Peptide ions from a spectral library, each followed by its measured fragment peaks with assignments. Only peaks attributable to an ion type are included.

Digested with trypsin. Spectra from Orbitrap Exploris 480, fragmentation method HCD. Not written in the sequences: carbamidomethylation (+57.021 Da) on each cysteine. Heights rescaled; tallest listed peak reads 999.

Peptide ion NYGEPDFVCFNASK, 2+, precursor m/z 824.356
120.080 ... 256 [imm(F)]
129.101 ... 551 [y1-H2O+]
130.085 ... 82 [y1-NH3+]
133.042 ... 70 [imm(C(cam))]
136.075 ... 671 [imm(Y)]
147.112 ... 198 [y1+]
234.146 ... 67 [y2+]
250.117 ... 999 [a2+]
261.087 ... 97 [b2-NH3+]
278.112 ... 744 [b2+]
318.103 ... 84 [b3-NH3+]
335.133 ... 338 [b3+]
350.131 ... 66 [internal-YGE]
419.223 ... 98 [y4+]
464.172 ... 81 [b4+]
566.293 ... 104 [y5+]
592.770 ... 100 [y10++]
726.317 ... 332 [y6+]
972.457 ... 175 [y8+]
1087.482 ... 107 [y9+]
1167.512 ... 72 [y10-NH3+]
1184.531 ... 824 [y10+]
1370.597 ... 185 [y12+]
ID confidence: very high